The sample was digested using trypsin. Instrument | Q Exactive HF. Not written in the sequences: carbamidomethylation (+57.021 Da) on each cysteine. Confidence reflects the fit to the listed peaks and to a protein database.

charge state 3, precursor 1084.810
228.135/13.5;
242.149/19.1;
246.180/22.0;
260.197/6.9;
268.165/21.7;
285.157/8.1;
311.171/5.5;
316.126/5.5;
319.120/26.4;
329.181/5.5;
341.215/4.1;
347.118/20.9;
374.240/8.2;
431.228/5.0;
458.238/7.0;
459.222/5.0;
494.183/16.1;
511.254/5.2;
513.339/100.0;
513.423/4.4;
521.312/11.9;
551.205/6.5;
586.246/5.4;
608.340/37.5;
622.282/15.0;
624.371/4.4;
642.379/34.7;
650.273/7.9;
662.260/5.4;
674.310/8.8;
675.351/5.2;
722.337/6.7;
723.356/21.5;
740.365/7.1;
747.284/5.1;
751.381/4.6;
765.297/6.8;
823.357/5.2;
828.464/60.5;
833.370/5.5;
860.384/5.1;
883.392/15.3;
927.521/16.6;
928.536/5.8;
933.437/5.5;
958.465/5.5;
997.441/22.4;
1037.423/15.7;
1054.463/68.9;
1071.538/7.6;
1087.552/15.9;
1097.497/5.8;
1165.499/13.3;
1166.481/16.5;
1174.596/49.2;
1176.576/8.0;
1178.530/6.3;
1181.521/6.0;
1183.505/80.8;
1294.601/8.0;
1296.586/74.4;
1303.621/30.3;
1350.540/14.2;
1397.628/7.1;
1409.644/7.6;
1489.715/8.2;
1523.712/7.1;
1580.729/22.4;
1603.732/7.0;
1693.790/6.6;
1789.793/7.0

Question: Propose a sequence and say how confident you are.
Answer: CWFGVDINNEDIADNWESCVWEPAVVK - 90%

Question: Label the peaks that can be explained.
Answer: 228.135 int(IN), 246.180 y2, 268.165 int(PAV), 316.126 int(WE), 319.120 a2, 347.118 b2, 494.183 b3, 513.339 y5, 551.205 b4, 622.282 a5, 624.371 y6-H2O, 642.379 y6, 650.273 b5, 747.284 b6-H2O, 765.297 b6, 828.464 y7, 860.384 b7-H2O, 927.521 y8, 1087.552 y9, 1174.596 y10, 1303.621 y11, 1350.540 b11, 1489.715 y12, 1603.732 y13, 1789.793 y15

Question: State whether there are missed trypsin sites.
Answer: Zero missed sites.